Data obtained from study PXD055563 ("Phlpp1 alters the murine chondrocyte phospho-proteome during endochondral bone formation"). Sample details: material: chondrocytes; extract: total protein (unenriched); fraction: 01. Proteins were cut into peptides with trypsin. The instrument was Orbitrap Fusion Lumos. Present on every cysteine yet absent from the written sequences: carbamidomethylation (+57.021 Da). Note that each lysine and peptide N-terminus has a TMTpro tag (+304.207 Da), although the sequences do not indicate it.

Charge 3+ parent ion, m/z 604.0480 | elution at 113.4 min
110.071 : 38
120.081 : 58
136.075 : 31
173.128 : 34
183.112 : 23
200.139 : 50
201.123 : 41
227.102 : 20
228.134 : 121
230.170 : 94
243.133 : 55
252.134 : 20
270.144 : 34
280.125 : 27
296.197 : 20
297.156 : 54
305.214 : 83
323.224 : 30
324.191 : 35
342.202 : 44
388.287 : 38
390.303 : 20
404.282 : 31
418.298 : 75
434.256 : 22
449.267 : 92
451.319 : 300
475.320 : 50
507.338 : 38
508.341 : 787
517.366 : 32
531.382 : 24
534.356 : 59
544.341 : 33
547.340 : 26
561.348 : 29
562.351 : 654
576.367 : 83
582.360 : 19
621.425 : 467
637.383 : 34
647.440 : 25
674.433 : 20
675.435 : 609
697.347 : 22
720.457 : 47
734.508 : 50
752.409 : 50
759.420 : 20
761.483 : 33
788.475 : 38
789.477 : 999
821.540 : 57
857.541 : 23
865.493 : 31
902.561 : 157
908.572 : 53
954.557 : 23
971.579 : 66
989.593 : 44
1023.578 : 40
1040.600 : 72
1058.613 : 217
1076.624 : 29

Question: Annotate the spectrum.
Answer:
- y1 +K, 451.319
- y2 +G, 508.341
- y3 +I, 621.425
- y4 +I, 734.508
- y5 +S, 821.540
- y6 +S, 908.572
- b2 +GS, 449.267
- b3 +I, 562.351
- b4 +I, 675.435
- b5 +N, 789.477
- b6 +I, 902.561
- b7 +S, 989.593
- b8 +S, 1076.624
- b3-H2O, 544.341
- b7-H2O, 971.579
- b8-H2O, 1058.613
- a3, 534.356
- a4, 647.440
- a5, 761.483
- int. SI-CO, 173.128
- int. SI-H2O, 183.112
- int. IN-CO, 200.139
- int. SI, 201.123
- int. IN, 228.134
- cleaved tag, 305.214

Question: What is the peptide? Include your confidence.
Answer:
1) GSIINISSIIGK | 99%

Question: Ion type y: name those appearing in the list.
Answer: y1, y2, y3, y4, y5 and y6.